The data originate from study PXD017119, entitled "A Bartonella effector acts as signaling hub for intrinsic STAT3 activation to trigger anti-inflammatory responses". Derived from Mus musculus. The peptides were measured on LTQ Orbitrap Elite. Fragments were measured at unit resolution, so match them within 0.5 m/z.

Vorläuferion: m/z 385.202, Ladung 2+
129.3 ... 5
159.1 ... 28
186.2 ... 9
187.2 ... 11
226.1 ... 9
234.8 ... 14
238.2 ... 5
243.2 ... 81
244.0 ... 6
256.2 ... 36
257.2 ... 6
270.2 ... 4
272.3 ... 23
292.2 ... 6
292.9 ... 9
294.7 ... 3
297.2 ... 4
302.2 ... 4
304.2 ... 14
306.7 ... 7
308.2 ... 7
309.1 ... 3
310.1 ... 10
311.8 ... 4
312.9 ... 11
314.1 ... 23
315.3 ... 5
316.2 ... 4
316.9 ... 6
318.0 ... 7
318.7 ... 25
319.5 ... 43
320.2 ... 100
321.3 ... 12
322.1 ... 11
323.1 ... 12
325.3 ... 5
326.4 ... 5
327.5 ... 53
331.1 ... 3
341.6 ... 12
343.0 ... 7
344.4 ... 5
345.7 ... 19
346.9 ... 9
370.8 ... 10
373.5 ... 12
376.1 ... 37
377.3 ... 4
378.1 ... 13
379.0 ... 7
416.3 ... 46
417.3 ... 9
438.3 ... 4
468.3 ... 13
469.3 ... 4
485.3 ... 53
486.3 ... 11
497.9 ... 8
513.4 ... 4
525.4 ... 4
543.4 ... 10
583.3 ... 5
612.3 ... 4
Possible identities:
#1 KGGAKT[+79.9663]K (strong)
Calculated mass: 768.3895 Da
Share of listed intensity explained: 21%
Cleavages seen: 3 of 6
Neutral mass: 768.389 Da
Residues the ladder does not order: K1-G2, K5-K7
Annotated peaks: 292.9 is y5++ | 186.2 is b2+ | 243.2 is b3+ | 314.1 is b4+ | 310.1 is y2-H2O+ | 543.4 is y6-H3PO4+ | 226.1 is b3-NH3+ | 297.2 is b4-NH3+ | 525.4 is b6-H3PO4+ | 376.1 is parent-H2O++